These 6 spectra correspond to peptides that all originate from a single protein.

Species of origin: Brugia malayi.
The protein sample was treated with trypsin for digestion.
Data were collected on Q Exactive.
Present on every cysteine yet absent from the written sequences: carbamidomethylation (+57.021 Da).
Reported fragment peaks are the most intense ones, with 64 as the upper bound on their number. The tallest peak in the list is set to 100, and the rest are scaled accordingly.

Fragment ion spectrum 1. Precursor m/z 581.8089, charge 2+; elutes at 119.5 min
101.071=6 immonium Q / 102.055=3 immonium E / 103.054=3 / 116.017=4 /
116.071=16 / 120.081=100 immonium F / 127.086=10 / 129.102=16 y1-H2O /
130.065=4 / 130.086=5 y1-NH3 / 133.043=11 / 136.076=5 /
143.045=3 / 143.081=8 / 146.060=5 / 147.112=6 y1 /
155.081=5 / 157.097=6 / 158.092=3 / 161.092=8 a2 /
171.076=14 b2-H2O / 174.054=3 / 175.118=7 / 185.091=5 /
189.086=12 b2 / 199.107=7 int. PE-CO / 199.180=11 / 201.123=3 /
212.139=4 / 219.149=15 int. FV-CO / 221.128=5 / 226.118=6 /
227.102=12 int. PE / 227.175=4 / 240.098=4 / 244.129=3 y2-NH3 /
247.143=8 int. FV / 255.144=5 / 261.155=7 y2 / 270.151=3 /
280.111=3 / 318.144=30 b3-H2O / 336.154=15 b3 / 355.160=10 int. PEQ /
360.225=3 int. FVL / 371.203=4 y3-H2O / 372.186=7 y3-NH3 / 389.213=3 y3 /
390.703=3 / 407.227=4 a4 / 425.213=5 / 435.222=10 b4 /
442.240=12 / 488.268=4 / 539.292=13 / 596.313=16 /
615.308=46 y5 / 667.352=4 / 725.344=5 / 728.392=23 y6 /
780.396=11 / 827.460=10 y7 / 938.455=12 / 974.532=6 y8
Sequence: STFVLPEQNK
ID confidence: firm
Next best: -

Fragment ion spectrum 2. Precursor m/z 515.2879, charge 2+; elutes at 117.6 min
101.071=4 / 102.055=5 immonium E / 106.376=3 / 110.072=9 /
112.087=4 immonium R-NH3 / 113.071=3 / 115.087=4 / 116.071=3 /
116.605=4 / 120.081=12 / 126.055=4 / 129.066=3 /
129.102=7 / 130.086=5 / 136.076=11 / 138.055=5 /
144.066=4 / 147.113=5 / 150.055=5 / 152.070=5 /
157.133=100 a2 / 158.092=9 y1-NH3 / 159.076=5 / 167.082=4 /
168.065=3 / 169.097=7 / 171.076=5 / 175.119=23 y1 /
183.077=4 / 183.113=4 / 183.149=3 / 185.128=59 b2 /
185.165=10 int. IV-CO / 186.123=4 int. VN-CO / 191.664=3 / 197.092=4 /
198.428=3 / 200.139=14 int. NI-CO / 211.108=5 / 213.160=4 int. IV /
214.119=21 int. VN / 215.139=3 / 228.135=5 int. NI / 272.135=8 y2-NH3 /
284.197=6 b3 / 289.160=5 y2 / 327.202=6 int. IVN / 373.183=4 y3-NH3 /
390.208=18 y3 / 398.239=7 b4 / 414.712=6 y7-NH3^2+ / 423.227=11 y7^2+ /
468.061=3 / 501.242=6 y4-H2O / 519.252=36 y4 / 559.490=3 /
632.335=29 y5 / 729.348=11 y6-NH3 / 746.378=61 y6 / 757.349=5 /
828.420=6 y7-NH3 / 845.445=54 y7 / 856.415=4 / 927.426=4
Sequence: AIVNIETNR
ID confidence: firm
Next best: -

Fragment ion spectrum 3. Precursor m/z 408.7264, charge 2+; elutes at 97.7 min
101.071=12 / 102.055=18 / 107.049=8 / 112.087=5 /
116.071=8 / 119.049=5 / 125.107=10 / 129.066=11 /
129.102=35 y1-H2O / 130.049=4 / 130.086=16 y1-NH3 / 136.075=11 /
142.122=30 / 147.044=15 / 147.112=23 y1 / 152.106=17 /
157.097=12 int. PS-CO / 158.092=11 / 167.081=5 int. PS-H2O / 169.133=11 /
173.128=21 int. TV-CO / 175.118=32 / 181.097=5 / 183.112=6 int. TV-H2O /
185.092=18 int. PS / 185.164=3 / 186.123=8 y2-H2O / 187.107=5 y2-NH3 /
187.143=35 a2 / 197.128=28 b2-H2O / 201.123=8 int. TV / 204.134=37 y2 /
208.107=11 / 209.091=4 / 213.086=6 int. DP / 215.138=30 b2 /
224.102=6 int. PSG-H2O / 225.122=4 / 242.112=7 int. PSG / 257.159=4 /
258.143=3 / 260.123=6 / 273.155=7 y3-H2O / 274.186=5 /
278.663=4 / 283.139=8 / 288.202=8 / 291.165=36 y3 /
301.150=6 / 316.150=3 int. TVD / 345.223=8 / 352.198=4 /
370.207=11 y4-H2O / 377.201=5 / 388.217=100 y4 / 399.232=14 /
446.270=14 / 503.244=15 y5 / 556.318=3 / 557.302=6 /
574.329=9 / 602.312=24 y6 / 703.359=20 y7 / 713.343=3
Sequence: LTVDPSGK
ID confidence: firm
Next best: -

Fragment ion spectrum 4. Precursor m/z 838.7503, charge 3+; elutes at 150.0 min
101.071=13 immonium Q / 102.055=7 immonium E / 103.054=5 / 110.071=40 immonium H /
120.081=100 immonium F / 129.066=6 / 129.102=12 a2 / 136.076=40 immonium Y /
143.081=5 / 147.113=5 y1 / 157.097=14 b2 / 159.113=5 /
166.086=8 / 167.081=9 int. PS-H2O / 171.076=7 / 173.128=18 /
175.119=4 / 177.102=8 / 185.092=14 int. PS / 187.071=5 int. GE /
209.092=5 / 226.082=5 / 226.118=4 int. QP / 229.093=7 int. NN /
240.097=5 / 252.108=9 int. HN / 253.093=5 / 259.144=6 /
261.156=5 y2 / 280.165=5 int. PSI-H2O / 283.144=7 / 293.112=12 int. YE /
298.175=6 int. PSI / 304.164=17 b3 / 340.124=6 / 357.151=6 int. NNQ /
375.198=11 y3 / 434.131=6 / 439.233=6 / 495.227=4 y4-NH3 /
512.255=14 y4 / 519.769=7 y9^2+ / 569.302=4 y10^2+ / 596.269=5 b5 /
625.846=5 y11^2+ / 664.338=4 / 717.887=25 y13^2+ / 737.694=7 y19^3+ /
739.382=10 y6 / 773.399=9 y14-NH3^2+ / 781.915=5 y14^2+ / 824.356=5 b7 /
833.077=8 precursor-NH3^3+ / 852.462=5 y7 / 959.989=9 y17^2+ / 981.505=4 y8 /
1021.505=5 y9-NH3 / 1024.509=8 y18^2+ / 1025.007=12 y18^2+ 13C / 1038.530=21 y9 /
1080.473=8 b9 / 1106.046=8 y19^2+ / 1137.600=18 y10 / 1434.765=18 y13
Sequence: VGFYENNQQPSIVGELNLHNNK
ID confidence: firm
Next best: -

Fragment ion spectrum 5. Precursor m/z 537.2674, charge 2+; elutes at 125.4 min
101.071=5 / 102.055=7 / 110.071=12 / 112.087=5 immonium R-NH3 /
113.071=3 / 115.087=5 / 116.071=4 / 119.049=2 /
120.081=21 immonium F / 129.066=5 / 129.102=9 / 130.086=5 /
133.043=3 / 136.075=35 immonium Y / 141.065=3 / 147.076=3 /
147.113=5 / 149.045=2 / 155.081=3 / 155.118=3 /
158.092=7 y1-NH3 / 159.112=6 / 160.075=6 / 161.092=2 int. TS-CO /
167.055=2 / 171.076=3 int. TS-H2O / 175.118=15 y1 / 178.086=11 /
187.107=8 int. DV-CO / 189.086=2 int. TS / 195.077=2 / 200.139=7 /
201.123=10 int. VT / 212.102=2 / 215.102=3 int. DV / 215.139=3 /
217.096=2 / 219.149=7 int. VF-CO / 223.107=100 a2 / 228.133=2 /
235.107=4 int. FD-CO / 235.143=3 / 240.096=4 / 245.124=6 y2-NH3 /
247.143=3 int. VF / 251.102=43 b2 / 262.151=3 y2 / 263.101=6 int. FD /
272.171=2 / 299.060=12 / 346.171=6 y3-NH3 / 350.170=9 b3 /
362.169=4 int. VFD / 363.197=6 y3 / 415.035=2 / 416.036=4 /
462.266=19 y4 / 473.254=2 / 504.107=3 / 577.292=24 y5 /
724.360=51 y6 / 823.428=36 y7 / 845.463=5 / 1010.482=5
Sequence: SYVFDVTSR
ID confidence: firm
Next best: -

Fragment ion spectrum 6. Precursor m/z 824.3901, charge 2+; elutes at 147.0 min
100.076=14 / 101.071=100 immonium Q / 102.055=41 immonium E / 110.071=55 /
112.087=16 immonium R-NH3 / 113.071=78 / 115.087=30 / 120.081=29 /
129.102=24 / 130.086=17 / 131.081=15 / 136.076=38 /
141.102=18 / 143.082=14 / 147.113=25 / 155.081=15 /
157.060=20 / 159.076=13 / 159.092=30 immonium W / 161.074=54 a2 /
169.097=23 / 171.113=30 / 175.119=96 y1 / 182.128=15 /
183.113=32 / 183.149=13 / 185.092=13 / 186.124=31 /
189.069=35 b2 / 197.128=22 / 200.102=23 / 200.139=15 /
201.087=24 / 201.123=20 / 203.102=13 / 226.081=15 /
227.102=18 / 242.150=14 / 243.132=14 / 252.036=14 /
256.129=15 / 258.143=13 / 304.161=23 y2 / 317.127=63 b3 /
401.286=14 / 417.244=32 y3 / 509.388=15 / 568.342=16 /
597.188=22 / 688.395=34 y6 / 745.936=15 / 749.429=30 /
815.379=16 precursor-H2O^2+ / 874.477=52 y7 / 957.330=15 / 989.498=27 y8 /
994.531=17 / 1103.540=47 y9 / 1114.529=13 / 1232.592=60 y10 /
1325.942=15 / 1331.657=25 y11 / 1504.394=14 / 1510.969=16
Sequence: GMQVENDWSAILER
ID confidence: firm
Next best: -

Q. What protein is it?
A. Vitellogenin domain-containing protein (Bm14109, A0A4E9FEZ1).